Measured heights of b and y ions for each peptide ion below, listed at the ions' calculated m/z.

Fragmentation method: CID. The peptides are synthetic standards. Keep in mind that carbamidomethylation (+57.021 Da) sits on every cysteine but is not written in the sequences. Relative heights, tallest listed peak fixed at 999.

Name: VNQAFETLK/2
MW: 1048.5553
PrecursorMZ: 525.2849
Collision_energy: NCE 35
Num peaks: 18
214.119 310 b2
245.647 30 y4 2+
260.197 70 y2
319.181 50 y5 2+
342.177 300 b3
361.245 180 y3
413.214 270 b4
418.729 190 y7 2+
475.751 320 y8 2+
490.287 320 y4
560.283 120 b5
637.356 789 y5
689.325 100 b6
708.393 909 y6
790.373 90 b7
836.451 999 y7
903.457 140 b8
950.494 100 y8

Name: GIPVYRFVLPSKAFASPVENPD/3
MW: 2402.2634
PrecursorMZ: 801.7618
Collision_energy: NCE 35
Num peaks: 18
231.098 30 y2
345.140 20 y3
670.304 50 y6
679.833 50 y13 2+
714.922 20 b13 2+
736.375 20 y14 2+
757.336 60 y7
788.456 20 b14 2+
823.974 90 b15 2+
867.490 90 b16 2+
932.535 30 b8
965.551 110 b18 2+
975.442 10 y9
1030.072 230 b19 2+
1045.619 60 b9
1046.479 40 y10
1087.094 999 b20 2+
1117.086 50 y20 2+

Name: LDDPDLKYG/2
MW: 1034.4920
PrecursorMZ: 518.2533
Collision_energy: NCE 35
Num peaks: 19
229.118 380 b2
239.103 210 y2
298.158 10 y5 2+
344.145 589 b3
346.684 90 y6 2+
367.198 220 y3
399.206 10 b7 2+
404.198 380 y7 2+
441.198 60 b4
461.711 50 y8 2+
480.282 569 y4
556.225 80 b5
595.309 100 y5
669.309 210 b6
692.361 999 y6
797.404 210 b7
807.388 749 y7
922.415 110 y8
960.467 10 b8